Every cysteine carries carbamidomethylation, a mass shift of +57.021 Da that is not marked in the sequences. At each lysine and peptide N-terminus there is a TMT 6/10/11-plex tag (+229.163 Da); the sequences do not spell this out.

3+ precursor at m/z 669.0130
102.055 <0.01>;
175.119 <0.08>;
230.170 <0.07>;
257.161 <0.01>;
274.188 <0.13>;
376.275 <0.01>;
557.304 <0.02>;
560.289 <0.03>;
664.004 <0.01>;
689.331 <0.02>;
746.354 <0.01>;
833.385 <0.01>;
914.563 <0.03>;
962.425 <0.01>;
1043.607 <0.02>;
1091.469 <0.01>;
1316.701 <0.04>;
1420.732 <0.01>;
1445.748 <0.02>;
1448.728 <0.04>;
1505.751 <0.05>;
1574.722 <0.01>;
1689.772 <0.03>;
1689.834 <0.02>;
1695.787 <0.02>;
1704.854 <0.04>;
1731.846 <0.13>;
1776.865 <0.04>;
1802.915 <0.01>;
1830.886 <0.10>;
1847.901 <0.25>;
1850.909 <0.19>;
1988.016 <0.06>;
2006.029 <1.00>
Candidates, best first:
#1 SNEEGSEEKGPEVR, 99%
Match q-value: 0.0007; Organism: Homo sapiens; Neutral mass: 2004.017 Da
Peak annotations:
102.055 <0.01> imm(E);
175.119 <0.08> y(1);
230.170 <0.07> intact tag;
257.161 <0.01> y(2)-NH3;
274.188 <0.13> y(2);
376.275 <0.01> n/a;
557.304 <0.02> y(5);
560.289 <0.03> b(3);
664.004 <0.01> n/a;
689.331 <0.02> b(4);
746.354 <0.01> b(5);
833.385 <0.01> b(6);
914.563 <0.03> y(6);
962.425 <0.01> b(7);
1043.607 <0.02> y(7);
1091.469 <0.01> b(8);
1316.701 <0.04> y(10);
1420.732 <0.01> a(9);
1445.748 <0.02> y(11);
1448.728 <0.04> b(9);
1505.751 <0.05> b(10);
1574.722 <0.01> n/a;
1689.772 <0.03> n/a;
1689.834 <0.02> n/a;
1695.787 <0.02> n/a;
1704.854 <0.04> n/a;
1731.846 <0.13> b(12);
1776.865 <0.04> n/a;
1802.915 <0.01> n/a;
1830.886 <0.10> n/a;
1847.901 <0.25> n/a;
1850.909 <0.19> n/a;
1988.016 <0.06> n/a;
2006.029 <1.00> n/a

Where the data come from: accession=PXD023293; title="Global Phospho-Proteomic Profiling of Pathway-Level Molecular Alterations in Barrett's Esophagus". Taxon: Homo sapiens. Sample details: material: esophageal biopsy; multiplexed: Barrett's esophagus, paired adjacent normal and non-Barrett's control biopsies. The proteins underwent trypsin digestion. Spectra from Q Exactive HF-X. Where isotope peaks gave a fragment's charge, it was converted to its singly charged m/z.